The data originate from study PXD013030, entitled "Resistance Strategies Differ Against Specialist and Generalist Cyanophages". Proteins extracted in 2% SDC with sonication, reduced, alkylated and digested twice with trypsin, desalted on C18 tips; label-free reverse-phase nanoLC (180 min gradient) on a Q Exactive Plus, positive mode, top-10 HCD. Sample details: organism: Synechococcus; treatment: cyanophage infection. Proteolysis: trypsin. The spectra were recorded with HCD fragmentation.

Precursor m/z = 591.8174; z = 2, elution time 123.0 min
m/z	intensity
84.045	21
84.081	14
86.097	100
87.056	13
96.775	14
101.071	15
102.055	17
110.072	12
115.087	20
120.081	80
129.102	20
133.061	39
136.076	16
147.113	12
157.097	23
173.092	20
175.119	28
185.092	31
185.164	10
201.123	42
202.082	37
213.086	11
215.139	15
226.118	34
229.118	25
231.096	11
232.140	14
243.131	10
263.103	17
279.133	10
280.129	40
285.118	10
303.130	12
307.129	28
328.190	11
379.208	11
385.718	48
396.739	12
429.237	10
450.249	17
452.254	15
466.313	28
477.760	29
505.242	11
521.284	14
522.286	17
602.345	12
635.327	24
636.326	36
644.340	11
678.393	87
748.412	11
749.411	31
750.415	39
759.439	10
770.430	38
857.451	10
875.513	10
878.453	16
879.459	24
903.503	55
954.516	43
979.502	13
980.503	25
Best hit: RPVLPDPQFN
Probability: 0.80
Other candidates: other [0.20]
Neutral mass: 1181.620 Da
Assigned peaks: 133.06 -> y1 | 280.13 -> y2 | 505.24 -> y4 | 466.31 -> b4 | 678.39 -> b6 | 903.50 -> b8 | 452.25 -> b8 2+ | 263.10 -> y2-NH3 | 875.51 -> a8 | 522.29 -> int PVLPD | 84.05 -> imm(Q-NH3) | 86.10 -> imm(L/I) | 87.06 -> imm(N) | 101.07 -> imm(Q) | 120.08 -> imm(F)